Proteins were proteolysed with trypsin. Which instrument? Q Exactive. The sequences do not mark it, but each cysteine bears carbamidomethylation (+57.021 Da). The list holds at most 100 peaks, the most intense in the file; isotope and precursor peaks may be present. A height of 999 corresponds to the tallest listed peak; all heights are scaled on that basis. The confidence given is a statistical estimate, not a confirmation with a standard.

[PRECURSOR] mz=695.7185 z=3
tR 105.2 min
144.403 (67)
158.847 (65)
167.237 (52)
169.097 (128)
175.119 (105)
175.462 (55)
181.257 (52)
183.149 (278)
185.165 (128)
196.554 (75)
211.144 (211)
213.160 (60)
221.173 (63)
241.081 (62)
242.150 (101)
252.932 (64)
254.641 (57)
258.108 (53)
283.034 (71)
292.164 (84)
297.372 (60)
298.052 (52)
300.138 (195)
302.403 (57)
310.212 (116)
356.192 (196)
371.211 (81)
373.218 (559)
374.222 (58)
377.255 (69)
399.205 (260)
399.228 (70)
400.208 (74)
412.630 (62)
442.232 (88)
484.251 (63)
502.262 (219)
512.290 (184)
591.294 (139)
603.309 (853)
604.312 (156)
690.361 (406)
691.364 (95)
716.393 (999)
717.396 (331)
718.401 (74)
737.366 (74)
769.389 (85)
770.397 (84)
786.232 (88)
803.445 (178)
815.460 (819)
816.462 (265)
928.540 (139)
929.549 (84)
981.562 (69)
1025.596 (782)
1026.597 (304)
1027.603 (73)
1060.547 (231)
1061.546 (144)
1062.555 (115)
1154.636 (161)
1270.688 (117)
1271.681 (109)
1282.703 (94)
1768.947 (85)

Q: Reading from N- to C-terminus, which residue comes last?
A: Arginine, written R.

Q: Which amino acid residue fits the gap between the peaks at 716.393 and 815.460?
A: The gap amounts to 99.067; the matching residue is valine (V) at residue mass 99.068.

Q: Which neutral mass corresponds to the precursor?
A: In daltons, 2084.134, from (m/z − 1.00728) × 3.

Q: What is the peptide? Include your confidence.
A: KYPAMVIQEPLVLTEPTR
How sure: firm, 99%
Could also be: none

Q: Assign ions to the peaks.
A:
169.10	int PA
175.12	y1
183.15	int PL-CO
185.17	int VI-CO
211.14	int PL
213.16	int VI
242.15	int IQ
258.11	int QE
292.16	b2
300.14	int PAM
310.21	int PLV
356.19	y3-NH3
371.21	b3-H2O
373.22	y3
374.22	y3 iso1
399.21	int PAMV
399.23	y7-H2O^2+
400.21	int PAMV iso1
484.25	y4-H2O
502.26	y4
512.29	int PAMVI
591.29	b5
603.31	y5
604.31	y5 iso1
690.36	b6
691.36	b6 iso1
716.39	y6
717.40	y6 iso1
718.40	y6 iso2
803.45	b7
815.46	y7
816.46	y7 iso1
928.54	y8
929.55	y8 iso1
1025.60	y9
1026.60	y9 iso1
1027.60	y9 iso2
1060.55	b9
1061.55	b9 iso1
1062.56	b9 iso2
1154.64	y10
1270.69	b11
1271.68	b11 iso1
1282.70	y11

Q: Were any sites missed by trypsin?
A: Missed after K1; count 1.

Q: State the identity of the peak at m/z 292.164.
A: The peak at m/z 292.164 is assigned to b2, which represents the first 2 residues (KY), charge 1+.

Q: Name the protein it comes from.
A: Dimethylglycine dehydrogenase, mitochondrial (DMGDH, A0A671VKX2), residues 842 to 859.

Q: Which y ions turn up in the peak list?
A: y1, y3, y4, y5, y6, y7, y8, y9, y10 and y11.